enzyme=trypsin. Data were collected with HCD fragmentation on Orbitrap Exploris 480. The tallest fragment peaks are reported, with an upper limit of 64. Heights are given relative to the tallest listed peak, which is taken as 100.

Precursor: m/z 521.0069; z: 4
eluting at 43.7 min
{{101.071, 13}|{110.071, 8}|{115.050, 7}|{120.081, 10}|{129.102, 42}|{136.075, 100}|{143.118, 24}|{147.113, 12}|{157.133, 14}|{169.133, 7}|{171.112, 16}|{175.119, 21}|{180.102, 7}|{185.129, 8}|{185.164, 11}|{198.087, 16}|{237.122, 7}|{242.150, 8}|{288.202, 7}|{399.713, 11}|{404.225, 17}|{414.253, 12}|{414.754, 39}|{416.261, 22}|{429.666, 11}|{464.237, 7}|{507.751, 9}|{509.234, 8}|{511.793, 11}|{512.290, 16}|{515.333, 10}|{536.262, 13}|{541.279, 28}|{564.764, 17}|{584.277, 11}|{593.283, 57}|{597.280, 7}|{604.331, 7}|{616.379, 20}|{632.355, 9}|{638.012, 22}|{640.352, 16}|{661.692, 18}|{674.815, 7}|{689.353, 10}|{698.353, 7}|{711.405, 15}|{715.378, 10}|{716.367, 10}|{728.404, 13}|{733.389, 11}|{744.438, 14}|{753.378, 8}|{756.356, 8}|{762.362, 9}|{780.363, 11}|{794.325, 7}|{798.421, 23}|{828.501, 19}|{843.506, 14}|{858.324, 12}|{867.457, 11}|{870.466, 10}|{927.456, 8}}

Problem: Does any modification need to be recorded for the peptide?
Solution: Nope.

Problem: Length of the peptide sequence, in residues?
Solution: 19 amino acid residues.

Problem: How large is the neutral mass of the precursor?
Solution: Take the m/z, subtract 1.00728, multiply what remains by 4, and you get 2079.998 Da.

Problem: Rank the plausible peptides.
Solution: QKFIDTYGGGSESAVHTQR (prob. 99%)

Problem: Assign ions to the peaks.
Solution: y1 175.119; y4 541.279; y5 640.352; y7 798.421; y7++ 399.713; y8 927.456; y8++ 464.237; y9++ 507.751; y10++ 536.262; y12++ 593.283; y13++ 674.815; b3 404.225; b6 733.389; y12-H2O++ 584.277; b2-H2O++ 120.081; b6-H2O 715.378; b6-NH3 716.367; a1 101.071; int GG 115.050; int AV-CO 143.118; int AV 171.112; imm H 110.071; imm Y 136.075

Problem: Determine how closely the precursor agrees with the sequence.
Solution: The calculated value is m/z 521.0066, and the resulting error is +0.5 ppm.

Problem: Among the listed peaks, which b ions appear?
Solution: b3 and b6.

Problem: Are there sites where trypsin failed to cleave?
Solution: The enzyme failed to cut after K2, giving a count of 1.

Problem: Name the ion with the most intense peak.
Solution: For m/z 136.075, the assignment is imm Y: the immonium ion of tyrosine.